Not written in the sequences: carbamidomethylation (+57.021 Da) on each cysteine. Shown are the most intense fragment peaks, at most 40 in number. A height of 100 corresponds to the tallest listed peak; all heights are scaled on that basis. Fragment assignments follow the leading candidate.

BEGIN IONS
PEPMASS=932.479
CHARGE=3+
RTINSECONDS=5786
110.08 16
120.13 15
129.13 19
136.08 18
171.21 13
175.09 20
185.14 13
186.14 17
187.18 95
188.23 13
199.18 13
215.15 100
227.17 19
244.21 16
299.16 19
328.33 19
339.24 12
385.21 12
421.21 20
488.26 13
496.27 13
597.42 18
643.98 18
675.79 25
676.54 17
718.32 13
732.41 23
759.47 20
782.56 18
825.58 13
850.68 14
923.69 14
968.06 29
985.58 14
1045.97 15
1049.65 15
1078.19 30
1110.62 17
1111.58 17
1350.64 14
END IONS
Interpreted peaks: 175.09 (y1+); 421.21 (y3+); 782.56 (y6+); 1350.64 (y11+); 675.79 (y11++); 732.41 (y12++); 825.58 (y14++); 968.06 (y17++); 1049.65 (y18++); 1078.19 (y19++); 215.15 (b2+); 328.33 (b3+); 385.21 (b4+); 923.69 (y16-H2O++); 496.27 (b5-NH3+); 187.18 (a2+); 120.13 (Imm-F); 136.08 (Imm-Y)
First choice: TLLGQQGYATLADIPEKVDM(+15.99)VDVFR
Reliability: 0.99
Mods: oxidation on M20 | Molecular formula: C124H199N31O40S | Share of listed intensity explained: 59% | Bond coverage: 12 of 24 | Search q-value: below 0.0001 | Measured neutral mass: 2794.415 Da | Order not fixed by the main ion series: T1-L2, A9-L11, A12-D13, P15-D19, M20-D22, V23-F24

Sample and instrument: The sample was obtained from Salmonella phage SPN3US. Proteins were subjected to digestion with trypsin. Mass spectrometer: Orbitrap Fusion Lumos. MS2 resolution: low (0.5 m/z tolerance).